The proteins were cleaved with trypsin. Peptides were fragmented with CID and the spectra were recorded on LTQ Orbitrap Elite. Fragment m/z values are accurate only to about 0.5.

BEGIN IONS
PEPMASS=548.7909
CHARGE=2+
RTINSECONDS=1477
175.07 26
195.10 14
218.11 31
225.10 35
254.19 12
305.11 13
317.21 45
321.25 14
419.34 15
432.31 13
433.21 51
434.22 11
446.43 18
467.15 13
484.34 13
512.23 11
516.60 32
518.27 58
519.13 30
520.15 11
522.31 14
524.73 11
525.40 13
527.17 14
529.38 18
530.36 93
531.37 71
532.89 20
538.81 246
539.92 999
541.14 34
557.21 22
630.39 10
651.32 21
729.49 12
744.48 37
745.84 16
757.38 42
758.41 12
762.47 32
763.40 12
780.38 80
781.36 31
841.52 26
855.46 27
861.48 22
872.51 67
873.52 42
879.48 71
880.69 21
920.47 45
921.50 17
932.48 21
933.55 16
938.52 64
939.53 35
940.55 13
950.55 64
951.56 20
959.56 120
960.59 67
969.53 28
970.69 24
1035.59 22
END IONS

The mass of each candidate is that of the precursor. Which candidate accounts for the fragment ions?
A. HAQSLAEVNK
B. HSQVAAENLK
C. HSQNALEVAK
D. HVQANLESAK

C, sequence HSQNALEVAK. Matched b and y ions by option: 3 for A, 6 for B, 13 for C and 6 for D.

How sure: 0.99
Identified fragments: 218.11 [y2] | 225.10 [b2] | 317.21 [y3] | 539.92 [precursor-H2O^2] | 651.32 [b6] | 744.48 [y7] | 762.47 [b7-H2O] | 780.38 [b7] | 781.36 [b7 isotope] | 855.46 [y8-NH3] | 861.48 [b8-H2O] | 872.51 [y8] | 873.52 [y8 isotope] | 879.48 [b8] | 932.48 [b9-H2O] | 950.55 [b9] | 951.56 [b9 isotope] | 959.56 [y9] | 960.59 [y9 isotope]